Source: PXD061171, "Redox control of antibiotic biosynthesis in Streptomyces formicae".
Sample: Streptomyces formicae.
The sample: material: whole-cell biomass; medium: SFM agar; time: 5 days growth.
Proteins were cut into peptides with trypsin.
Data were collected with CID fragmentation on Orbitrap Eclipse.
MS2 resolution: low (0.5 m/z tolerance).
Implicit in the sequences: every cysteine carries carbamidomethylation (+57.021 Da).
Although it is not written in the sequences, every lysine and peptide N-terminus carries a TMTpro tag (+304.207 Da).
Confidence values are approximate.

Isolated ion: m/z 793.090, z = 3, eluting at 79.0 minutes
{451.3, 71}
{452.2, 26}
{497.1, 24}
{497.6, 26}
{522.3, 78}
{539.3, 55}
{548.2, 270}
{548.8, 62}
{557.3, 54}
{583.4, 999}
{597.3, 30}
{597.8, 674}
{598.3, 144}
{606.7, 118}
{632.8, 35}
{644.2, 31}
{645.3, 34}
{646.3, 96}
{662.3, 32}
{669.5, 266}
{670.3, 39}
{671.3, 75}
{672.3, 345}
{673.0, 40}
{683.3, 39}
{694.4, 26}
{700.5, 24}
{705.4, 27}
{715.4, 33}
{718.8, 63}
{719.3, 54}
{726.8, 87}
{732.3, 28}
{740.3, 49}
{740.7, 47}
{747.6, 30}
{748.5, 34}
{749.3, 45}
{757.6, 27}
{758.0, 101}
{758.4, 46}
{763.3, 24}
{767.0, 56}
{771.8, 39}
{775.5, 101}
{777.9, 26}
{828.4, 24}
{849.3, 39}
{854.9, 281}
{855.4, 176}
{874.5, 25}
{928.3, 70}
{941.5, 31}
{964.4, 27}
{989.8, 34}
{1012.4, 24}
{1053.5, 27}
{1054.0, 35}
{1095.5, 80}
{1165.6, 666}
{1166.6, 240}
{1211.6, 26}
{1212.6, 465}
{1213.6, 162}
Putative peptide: VADDGSYTVPDGNLFAK - confident
Modifications: only the fixed ones
Chemical formula: C94[13C]14H167N21[15N]4O34
Theoretical neutral mass: 2376.2458 Da
Cleavages seen: 8 of 16
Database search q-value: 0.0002
Order not fixed by the main ion series: V1-D4, G5-S6, P10-L14
Fragment annotation: 451.3 (y1), 522.3 (y2), 669.5 (y3), 1165.6 (y8), 583.4 (y8++), 632.8 (y9++), 683.3 (y10++), 705.4 (b4), 849.3 (b6), 1012.4 (b7), 557.3 (b8++), 1212.6 (b9), 606.7 (b9++), 854.9 (b14++), 1095.5 (b8-H2O), 548.2 (b8-H2O++), 597.8 (b9-H2O++), 646.3 (b10-H2O++), 452.2 (y1 isotope), 670.3 (y3 isotope), 1166.6 (y8 isotope), 1213.6 (b9 isotope)